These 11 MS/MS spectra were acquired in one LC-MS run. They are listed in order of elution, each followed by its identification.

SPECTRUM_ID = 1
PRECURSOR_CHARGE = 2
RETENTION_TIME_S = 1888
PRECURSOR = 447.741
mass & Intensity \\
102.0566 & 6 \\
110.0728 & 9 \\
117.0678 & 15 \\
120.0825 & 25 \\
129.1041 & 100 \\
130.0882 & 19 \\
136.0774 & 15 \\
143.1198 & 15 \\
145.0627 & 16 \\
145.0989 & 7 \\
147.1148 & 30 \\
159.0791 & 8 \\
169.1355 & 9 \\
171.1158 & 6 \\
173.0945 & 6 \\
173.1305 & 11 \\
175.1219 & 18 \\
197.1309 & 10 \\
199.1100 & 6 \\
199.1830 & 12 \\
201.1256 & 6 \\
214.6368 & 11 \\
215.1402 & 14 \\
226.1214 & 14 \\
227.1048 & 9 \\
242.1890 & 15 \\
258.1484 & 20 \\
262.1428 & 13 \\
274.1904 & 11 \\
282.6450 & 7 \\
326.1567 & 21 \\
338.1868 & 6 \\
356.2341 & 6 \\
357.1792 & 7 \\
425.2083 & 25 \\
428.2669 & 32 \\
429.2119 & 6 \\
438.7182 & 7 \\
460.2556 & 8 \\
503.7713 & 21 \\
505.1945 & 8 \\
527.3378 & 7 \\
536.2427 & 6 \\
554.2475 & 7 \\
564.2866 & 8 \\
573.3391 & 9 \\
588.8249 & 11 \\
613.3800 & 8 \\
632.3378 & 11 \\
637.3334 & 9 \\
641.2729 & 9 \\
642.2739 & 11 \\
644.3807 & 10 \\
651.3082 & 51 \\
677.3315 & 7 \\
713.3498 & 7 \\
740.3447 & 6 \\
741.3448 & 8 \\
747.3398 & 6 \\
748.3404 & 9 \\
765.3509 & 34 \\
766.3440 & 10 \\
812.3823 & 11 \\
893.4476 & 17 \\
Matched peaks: imm(E) = 102.0566, y1-H2O = 129.1041, y1-NH3 = 130.0882, y1 = 147.1148, b2 = 159.0791, y2-H2O = 242.1890, b3 = 258.1484, y5 = 637.3334
Top candidate: TGVEM[+15.9949]TLK
Assignment confidence: 0.90
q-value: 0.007; Residues the ladder does not order: T1-G2, E4-L7

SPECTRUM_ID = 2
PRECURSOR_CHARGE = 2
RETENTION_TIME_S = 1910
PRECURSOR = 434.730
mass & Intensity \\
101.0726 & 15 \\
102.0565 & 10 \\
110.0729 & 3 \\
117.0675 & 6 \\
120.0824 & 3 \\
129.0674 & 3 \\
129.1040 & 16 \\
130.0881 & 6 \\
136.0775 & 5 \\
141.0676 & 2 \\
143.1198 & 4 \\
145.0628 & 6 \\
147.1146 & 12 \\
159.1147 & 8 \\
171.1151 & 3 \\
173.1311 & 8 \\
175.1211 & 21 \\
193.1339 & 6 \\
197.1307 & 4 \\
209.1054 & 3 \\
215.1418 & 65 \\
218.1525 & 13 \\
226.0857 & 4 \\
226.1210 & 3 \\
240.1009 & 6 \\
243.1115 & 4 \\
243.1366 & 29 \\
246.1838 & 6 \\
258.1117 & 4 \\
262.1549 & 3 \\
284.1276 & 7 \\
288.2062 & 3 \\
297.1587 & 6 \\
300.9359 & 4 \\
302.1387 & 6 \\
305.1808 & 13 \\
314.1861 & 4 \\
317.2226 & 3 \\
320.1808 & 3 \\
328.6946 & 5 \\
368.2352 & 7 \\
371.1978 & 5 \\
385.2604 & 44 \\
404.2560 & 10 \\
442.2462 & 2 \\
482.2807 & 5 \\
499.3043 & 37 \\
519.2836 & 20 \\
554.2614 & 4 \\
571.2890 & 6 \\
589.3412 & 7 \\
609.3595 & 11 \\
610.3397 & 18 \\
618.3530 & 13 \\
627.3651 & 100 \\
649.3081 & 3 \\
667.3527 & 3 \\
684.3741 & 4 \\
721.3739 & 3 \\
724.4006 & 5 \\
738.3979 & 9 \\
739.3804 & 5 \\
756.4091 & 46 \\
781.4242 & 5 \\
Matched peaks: a2 = 117.0675, y1-H2O = 129.1040, y1-NH3 = 130.0881, imm(Y) = 136.0775, b2 = 145.0628, y1 = 147.1146, y2 = 246.1838, y5^2 = 305.1808, y5 = 609.3595, y6 = 724.4006, y7 = 781.4242
Top candidate: SGDSYIVK
Assignment confidence: 0.90
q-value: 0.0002; Residues the ladder does not order: S4-I6
Probably mixed in: ANKQELVDSVAK (3+, m/z 434.58): y2 = 218.1525, b3 = 314.1861, y3 = 317.2226, y4 = 404.2560, b4 = 442.2462, y5 = 519.2836, b5 = 571.2890, y6 = 618.3530, b6 = 684.3741

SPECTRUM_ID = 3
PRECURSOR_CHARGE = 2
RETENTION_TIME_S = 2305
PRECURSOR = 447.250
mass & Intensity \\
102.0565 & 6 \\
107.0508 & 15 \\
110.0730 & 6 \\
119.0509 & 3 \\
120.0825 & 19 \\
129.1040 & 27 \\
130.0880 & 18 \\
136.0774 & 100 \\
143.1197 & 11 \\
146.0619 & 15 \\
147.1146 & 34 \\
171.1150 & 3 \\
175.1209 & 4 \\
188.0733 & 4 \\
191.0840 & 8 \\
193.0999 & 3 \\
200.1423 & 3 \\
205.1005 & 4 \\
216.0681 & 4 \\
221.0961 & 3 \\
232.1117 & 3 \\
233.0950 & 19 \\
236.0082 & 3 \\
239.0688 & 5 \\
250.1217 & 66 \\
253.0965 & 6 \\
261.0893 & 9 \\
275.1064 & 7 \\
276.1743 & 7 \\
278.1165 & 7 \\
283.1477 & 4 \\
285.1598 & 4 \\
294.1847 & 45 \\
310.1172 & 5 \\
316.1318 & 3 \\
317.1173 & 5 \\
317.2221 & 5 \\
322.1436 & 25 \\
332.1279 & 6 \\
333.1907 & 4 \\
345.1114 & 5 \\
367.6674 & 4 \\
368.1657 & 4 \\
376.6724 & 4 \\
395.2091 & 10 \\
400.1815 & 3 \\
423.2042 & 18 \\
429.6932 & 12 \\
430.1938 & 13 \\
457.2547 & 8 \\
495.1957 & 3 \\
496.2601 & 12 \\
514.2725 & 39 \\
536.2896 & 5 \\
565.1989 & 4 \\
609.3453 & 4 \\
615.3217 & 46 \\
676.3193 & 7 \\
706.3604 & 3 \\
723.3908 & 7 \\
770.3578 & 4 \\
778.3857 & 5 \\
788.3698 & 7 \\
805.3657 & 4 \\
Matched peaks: imm(Y) = 136.0774, a2 = 143.1197, b2 = 171.1150, y1 = 175.1209, b3 = 285.1598, internal YAS = 322.1436, y3 = 333.1907, y4 = 496.2601, y5 = 609.3453, b6-NH3 = 615.3217, y6-NH3 = 706.3604, y6 = 723.3908
Top candidate: GLNIYASR
Assignment confidence: 0.98
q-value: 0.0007; Residues the ladder does not order: G1-L2, A6-S7
Probably mixed in: HDGILEDEDGIK (3+, m/z 447.56): y1 = 147.1146, b2 = 253.0965, b3 = 310.1172, y3 = 317.2221, b4 = 423.2042, b5 = 536.2896, y7 = 805.3657

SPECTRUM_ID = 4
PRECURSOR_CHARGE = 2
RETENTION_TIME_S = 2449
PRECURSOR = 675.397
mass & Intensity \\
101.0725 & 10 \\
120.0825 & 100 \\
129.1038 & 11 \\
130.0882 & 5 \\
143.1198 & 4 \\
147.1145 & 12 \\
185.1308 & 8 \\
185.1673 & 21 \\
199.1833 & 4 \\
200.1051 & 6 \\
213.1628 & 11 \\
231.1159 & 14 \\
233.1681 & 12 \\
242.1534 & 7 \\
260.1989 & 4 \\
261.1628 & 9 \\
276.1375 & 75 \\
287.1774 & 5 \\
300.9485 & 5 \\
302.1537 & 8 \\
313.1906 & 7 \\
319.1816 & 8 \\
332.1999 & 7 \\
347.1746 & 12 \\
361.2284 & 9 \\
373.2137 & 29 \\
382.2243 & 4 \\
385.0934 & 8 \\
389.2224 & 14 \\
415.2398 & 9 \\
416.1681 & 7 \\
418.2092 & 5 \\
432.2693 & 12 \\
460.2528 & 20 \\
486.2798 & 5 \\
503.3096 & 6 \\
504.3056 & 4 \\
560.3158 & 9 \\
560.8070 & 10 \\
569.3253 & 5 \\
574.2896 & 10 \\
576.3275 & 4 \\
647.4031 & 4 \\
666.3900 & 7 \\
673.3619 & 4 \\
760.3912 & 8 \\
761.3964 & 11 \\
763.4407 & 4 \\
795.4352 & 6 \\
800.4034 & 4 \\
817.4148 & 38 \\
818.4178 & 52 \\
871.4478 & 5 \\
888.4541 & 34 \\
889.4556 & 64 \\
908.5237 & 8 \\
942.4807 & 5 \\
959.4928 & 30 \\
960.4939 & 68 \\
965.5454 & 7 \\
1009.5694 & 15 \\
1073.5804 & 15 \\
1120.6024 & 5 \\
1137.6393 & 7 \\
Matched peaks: imm(Q) = 101.0725, y1-H2O = 129.1038, y1-NH3 = 130.0882, y1 = 147.1145, a2 = 185.1673, b2 = 213.1628, y2 = 260.1989, y9-H2O^2 = 560.3158, y9-NH3^2 = 560.8070, y5 = 666.3900, y6 = 795.4352, y7 = 908.5237, y8 = 1009.5694, y9-NH3 = 1120.6024, y9 = 1137.6393
Top candidate: VLQTLEYDKIK
Assignment confidence: 0.90
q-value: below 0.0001; Residues the ladder does not order: V1-L2, Y7-K9
Probably mixed in: GAFLAAGSVNSPEK (2+, m/z 674.35): b3 = 276.1375, y3 = 373.2137, b4 = 389.2224, y5 = 574.2896, y6 = 673.3619, y7 = 760.3912, y8 = 817.4148, y9 = 888.4541, y10 = 959.4928

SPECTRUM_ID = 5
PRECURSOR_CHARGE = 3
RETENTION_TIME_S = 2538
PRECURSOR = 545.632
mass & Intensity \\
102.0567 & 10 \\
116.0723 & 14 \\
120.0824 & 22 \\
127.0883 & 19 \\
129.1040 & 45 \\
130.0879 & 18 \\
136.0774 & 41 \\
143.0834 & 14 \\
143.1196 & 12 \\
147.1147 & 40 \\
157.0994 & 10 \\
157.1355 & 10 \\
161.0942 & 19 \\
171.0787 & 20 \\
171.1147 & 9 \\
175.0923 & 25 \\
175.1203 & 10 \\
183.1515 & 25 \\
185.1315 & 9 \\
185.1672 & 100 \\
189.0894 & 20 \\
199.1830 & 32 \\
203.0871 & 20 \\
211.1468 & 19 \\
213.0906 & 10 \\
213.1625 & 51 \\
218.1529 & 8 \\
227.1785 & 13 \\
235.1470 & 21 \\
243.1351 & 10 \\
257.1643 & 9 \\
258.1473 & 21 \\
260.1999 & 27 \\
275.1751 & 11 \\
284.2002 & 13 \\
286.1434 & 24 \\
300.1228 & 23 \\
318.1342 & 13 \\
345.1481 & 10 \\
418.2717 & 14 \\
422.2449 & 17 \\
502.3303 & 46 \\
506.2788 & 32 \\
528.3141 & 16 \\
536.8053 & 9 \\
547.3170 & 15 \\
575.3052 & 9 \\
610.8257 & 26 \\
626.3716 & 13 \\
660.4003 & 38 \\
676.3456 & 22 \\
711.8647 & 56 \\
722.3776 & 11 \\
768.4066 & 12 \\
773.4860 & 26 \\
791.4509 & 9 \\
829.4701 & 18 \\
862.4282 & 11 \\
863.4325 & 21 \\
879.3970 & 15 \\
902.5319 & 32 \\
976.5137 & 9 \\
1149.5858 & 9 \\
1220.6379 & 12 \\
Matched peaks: imm(F) = 120.0824, y1-H2O = 129.1040, y1-NH3 = 130.0879, y1 = 147.1147, a2 = 185.1672, b2 = 213.1625, y2-H2O = 257.1643, y2-NH3 = 258.1473, y2 = 275.1751, b3 = 284.2002, y3 = 422.2449, y9^2 = 575.3052, y10^2 = 610.8257, y11^2 = 676.3456, y12^2 = 711.8647, y13^2 = 768.4066, y6 = 791.4509, y10 = 1220.6379
Top candidate: VLAMADDKQQLFQK
Assignment confidence: 0.99
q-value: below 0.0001; Residues the ladder does not order: D6-K8, Q9-L11

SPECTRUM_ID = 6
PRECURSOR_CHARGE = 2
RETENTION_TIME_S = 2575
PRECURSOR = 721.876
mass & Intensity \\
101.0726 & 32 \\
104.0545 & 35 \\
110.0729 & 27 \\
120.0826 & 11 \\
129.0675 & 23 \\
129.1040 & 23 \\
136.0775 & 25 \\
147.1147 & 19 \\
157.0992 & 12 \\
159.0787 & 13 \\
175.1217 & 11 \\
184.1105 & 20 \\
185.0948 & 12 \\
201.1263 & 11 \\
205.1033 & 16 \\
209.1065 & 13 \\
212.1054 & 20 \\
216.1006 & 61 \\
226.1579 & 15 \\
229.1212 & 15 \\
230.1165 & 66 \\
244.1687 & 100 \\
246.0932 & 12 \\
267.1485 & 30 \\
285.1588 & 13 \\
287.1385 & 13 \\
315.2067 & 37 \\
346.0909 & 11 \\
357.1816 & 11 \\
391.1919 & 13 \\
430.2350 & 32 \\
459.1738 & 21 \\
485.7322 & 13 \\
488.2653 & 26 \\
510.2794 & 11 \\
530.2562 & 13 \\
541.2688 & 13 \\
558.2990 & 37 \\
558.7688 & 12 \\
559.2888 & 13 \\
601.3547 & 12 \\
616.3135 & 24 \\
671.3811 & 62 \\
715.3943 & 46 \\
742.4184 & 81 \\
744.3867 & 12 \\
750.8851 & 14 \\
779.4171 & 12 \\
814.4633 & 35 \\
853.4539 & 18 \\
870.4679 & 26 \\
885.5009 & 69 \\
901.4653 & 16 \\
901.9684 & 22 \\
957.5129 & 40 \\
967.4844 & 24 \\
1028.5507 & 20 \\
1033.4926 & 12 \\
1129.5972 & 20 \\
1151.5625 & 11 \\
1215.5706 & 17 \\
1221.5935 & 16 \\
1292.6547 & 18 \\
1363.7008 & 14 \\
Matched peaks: imm(Q) = 101.0726, y1 = 175.1217, a2 = 201.1263, b2 = 229.1212, b4 = 459.1738, y4 = 488.2653, y5 = 601.3547, y6 = 715.3943, y7 = 814.4633, y8 = 885.5009
Top candidate: LDDDVAVNLGQQR
Assignment confidence: 0.99
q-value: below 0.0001; Residues the ladder does not order: L1-D2, G10-Q12
Probably mixed in: AGTMTTVHAYTASQALQDAPK (3+, m/z 721.37): b2 = 129.0675, y1 = 147.1147, b3 = 230.1165, y2 = 244.1687, y3 = 315.2067, y4 = 430.2350, y5 = 558.2990, y6 = 671.3811, y7 = 742.4184, y9 = 957.5129, y10 = 1028.5507, b10 = 1033.4926, y11 = 1129.5972, y13 = 1363.7008

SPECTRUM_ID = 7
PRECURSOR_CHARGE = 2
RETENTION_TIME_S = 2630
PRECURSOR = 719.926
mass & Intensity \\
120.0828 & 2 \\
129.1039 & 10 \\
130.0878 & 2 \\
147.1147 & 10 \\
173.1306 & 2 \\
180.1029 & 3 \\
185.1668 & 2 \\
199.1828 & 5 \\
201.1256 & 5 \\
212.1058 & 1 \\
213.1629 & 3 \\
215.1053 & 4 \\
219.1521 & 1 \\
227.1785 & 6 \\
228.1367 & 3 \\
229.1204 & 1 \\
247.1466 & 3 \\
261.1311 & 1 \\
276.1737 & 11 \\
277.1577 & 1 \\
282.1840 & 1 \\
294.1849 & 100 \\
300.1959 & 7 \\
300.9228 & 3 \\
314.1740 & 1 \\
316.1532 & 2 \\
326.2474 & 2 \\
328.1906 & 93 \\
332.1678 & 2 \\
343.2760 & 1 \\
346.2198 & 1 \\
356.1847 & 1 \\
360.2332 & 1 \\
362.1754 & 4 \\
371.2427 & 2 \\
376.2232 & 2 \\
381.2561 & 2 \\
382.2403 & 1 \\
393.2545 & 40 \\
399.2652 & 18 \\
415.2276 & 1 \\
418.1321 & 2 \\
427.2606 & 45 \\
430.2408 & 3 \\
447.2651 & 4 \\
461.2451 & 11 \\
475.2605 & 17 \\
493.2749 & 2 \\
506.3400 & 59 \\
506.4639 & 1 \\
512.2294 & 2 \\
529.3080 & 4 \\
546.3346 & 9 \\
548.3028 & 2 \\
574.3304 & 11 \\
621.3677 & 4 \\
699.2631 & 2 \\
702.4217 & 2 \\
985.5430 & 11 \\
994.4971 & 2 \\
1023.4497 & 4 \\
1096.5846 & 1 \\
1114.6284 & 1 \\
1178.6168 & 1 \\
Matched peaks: y1-H2O = 129.1039, y1-NH3 = 130.0878, y1 = 147.1147, a2 = 199.1828, y2-NH3 = 201.1256, b2 = 227.1785, b3 = 326.2474, y4 = 376.2232, y5 = 447.2651, y10^2 = 493.2749, y11-H2O^2 = 548.3028, y10 = 985.5430, y11-NH3 = 1096.5846
Top candidate: LIVQPALQEAGTAK
Assignment confidence: 0.90
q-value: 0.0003; Residues the ladder does not order: P5-E9, G11-A13

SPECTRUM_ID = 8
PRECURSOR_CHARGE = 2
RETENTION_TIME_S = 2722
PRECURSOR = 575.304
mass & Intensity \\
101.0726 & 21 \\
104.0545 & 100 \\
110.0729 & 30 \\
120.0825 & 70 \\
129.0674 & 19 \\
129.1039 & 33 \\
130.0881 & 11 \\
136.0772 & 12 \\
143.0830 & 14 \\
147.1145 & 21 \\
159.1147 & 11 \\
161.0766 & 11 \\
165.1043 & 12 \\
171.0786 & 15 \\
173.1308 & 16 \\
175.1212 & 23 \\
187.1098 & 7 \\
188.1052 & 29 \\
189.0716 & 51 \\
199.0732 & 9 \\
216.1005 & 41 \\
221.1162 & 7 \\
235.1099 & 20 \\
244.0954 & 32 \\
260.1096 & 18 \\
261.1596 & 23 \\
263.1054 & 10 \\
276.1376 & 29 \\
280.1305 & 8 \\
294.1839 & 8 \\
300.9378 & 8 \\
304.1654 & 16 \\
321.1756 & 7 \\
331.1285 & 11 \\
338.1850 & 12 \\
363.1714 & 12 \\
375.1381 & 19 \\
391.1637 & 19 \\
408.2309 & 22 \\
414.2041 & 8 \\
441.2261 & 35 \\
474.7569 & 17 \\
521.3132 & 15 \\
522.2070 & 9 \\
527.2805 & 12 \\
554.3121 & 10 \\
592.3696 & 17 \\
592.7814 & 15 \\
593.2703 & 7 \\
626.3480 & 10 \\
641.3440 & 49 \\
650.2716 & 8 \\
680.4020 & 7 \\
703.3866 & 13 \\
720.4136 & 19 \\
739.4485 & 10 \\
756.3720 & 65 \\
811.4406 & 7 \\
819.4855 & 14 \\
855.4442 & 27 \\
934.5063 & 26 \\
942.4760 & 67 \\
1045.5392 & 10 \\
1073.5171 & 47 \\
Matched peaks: imm(Q) = 101.0726, imm(F) = 120.0825, y1-H2O = 129.1039, y1-NH3 = 130.0881, y1 = 147.1145, a2 = 188.1052, b2-NH3 = 199.0732, b2 = 216.1005, y2 = 261.1596, b3 = 331.1285, y3 = 408.2309, internal DVQA = 414.2041, y4 = 521.3132, y6-NH3 = 703.3866, y6 = 720.4136, y7 = 819.4855, y8 = 934.5063
Top candidate: NTDVQALFNK
Assignment confidence: 0.99
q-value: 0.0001; Residues the ladder does not order: N1-T2, Q5-A6
Probably mixed in: MGADFQMSVDSIHER (3+, m/z 574.93): y1 = 175.1212, b2 = 189.0716, b3 = 260.1096, y2 = 304.1654, b4 = 375.1381, y3 = 441.2261, b5 = 522.2070, y4 = 554.3121, y5 = 641.3440, b6 = 650.2716, y6 = 756.3720, y7 = 855.4442, y8 = 942.4760, y9 = 1073.5171

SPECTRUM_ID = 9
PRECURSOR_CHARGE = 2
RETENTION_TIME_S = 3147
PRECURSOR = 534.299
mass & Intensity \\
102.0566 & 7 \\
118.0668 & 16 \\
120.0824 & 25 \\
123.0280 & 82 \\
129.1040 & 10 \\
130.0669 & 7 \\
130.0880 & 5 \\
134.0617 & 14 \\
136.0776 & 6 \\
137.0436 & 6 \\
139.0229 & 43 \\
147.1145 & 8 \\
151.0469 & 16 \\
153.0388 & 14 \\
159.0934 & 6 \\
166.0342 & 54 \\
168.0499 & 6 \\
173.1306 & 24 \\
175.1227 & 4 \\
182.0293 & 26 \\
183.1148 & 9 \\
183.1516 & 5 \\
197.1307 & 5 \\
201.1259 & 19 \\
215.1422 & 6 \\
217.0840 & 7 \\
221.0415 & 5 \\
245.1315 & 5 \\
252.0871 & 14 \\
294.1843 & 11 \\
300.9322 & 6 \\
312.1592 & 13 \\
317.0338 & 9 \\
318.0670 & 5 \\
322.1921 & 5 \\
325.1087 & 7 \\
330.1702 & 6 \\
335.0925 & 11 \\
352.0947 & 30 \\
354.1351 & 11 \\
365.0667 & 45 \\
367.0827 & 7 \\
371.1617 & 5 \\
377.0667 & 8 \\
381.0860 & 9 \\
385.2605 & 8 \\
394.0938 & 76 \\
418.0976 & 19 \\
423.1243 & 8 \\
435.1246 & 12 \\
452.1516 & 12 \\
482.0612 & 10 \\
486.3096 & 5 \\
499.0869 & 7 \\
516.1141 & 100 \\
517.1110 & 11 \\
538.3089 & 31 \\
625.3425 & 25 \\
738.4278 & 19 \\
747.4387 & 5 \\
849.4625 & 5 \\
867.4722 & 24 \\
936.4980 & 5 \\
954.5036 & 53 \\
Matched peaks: imm(E) = 102.0566, imm(F) = 120.0824, y1-H2O = 129.1040, y1-NH3 = 130.0880, y1 = 147.1145, a2 = 173.1306, b2-H2O = 183.1148, b2 = 201.1259, y2 = 294.1843, b3-H2O = 312.1592, b3 = 330.1702, y4 = 538.3089, y5 = 625.3425, y6 = 738.4278, y7-H2O = 849.4625, y7 = 867.4722, y8-H2O = 936.4980, y8 = 954.5036
Top candidate: ISEISPFFK
Assignment confidence: 0.99
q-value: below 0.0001; Residues the ladder does not order: P6-F7

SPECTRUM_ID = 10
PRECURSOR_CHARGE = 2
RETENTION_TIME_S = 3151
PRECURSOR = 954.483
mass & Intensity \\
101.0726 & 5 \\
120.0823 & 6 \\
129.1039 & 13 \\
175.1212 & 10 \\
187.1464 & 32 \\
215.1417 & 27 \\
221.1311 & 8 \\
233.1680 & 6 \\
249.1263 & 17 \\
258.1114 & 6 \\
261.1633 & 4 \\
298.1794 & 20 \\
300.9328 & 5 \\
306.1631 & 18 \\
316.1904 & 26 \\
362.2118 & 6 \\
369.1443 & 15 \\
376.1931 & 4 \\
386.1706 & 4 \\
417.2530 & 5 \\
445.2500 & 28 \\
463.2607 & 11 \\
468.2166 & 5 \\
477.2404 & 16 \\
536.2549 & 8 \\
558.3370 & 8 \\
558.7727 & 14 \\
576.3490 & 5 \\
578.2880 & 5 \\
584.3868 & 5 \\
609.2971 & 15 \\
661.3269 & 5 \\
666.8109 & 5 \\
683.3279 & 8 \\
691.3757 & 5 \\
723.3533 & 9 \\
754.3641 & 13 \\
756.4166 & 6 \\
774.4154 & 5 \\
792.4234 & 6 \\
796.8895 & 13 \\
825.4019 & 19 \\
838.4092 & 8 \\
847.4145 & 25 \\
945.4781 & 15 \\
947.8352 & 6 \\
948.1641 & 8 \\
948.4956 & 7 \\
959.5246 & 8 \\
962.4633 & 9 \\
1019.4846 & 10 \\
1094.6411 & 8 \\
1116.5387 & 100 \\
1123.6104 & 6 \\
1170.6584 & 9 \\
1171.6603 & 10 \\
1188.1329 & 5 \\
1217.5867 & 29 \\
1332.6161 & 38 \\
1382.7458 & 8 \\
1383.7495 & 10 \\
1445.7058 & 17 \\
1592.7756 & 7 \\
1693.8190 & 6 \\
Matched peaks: imm(F) = 120.0823, y1 = 175.1212, a2 = 187.1464, b2 = 215.1417, internal TF-CO = 221.1311, internal FL-CO = 233.1680, internal TF = 249.1263, internal FL = 261.1633, b3-H2O = 298.1794, y2 = 306.1631, b3 = 316.1904, internal ITF = 362.2118, internal FLD = 376.1931, b4-H2O = 445.2500, b4 = 463.2607, internal TFLD = 477.2404, y4 = 536.2549, b5-H2O = 558.3370, y10^2 = 558.7727, b5 = 576.3490, y11^2 = 609.2971, y12^2 = 666.8109, y5 = 683.3279, b6 = 691.3757, y13^2 = 723.3533, y6 = 754.3641, b7-H2O = 774.4154, b7 = 792.4234, y14^2 = 796.8895, y7 = 825.4019, y15-H2O^2 = 838.4092, y15^2 = 847.4145, p-H2O^2 = 945.4781, y8 = 962.4633, y9 = 1019.4846, y10 = 1116.5387, y11 = 1217.5867, y12 = 1332.6161, y13 = 1445.7058, y14 = 1592.7756, y15 = 1693.8190
Top candidate: TITFLDTPGHAAFTEMR
Assignment confidence: 0.99
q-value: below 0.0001; Residues the ladder does not order: T1-I2, T14-E15

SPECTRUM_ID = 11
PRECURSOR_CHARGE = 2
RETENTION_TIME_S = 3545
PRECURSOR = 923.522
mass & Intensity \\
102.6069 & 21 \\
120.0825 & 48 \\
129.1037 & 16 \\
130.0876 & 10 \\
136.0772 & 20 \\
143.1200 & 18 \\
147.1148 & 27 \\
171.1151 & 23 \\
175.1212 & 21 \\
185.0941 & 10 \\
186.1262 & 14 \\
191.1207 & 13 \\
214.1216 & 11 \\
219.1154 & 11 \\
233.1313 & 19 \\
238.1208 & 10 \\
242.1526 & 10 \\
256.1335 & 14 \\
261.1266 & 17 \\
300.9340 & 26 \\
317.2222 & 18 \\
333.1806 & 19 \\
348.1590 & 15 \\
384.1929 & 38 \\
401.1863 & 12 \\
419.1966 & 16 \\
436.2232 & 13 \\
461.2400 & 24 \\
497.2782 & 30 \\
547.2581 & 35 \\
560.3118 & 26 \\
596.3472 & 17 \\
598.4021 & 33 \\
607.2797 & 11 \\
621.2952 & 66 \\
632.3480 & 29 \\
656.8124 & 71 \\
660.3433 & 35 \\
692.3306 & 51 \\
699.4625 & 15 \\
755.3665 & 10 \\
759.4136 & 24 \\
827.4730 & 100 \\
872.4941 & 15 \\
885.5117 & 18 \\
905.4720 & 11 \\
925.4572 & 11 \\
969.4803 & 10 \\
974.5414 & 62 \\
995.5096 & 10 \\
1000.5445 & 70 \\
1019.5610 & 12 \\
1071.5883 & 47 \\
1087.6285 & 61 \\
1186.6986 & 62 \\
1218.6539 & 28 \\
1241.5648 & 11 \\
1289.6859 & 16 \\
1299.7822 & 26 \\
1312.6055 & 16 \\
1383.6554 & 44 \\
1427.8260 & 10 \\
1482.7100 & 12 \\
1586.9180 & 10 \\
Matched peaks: imm(F) = 120.0825, y1-H2O = 129.1037, y1-NH3 = 130.0876, imm(Y) = 136.0772, internal AV-CO = 143.1200, y1 = 147.1148, internal AV = 171.1151, internal PS = 185.0941, a2 = 233.1313, internal PSA-H2O = 238.1208, internal QI = 242.1526, internal PSA = 256.1335, b2 = 261.1266, y3 = 333.1806, b3 = 348.1590, internal PSAQ = 384.1929, b4-H2O = 401.1863, b4 = 419.1966, y4 = 461.2400, internal PSAQI = 497.2782, b5 = 547.2581, y5 = 560.3118, internal PSAQIV = 596.3472, a6 = 632.3480, b6 = 660.3433, b7 = 759.4136, y8 = 827.4730, b8 = 872.4941, y9 = 974.5414, b9 = 1019.5610, y10 = 1087.6285, y11 = 1186.6986, y12 = 1299.7822
Top candidate: YPSAQIVLFPAVVQGEK
Assignment confidence: 0.99
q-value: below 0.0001; Species: Leuconostoc gasicomitatum; Residues the ladder does not order: Y1-P2, P10-V12, G15-E16

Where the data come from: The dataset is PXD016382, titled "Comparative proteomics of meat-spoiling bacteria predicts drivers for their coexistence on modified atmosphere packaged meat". The sample: material: bacterial cells; medium: meat simulation medium; time: exponential growth phase. Proteins were subjected to digestion with trypsin. Which instrument and fragmentation? Q Exactive HF-X and HCD.